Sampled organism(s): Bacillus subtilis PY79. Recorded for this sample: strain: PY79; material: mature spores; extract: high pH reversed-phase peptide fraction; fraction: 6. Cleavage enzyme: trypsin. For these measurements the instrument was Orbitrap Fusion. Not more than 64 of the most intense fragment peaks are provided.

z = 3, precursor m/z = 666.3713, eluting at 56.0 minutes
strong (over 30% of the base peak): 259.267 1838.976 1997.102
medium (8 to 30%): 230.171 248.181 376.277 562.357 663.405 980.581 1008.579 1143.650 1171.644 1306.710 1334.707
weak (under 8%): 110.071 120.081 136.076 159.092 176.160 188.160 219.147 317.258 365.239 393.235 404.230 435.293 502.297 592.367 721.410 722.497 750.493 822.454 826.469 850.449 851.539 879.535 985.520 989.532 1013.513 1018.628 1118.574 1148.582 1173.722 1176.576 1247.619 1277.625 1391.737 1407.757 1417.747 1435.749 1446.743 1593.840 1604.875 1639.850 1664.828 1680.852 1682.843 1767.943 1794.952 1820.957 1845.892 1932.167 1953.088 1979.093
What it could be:
1. [TMT6plex]-YK[TMT6plex]EEYYTWK[TMT6plex] (99%)
Formula: C88[13C]12H144N15[15N]3O24
Calculated monoisotopic mass: 1996.0914 Da
Mass error: +0.3 ppm
Intensity explained: 48%
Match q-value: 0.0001
Source protein: Uncharacterized protein YnzH (ynzH, O31802)
Protein positions: 7-15
Taxon: Bacillus subtilis
Peak identities: 136.076 -> immonium Y | 159.092 -> immonium W | 230.171 -> tag ion | 365.239 -> a1+ | 376.277 -> y1+ | 393.235 -> b1+ | 562.357 -> y2+ | 663.405 -> y3+ | 722.497 -> a2+ | 750.493 -> b2+ | 826.469 -> y4+ | 851.539 -> a3+ | 879.535 -> b3+ | 980.581 -> a4+ | 989.532 -> y5+ | 1008.579 -> b4+ | 1118.574 -> y6+ | 1143.650 -> a5+ | 1171.644 -> b5+ | 1247.619 -> y7+ | 1306.710 -> a6+ | 1334.707 -> b6+ | 1407.757 -> a7+ | 1417.747 -> b7-H2O+ | 1435.749 -> b7+ | 1604.875 -> y8+ | 1997.102 -> p+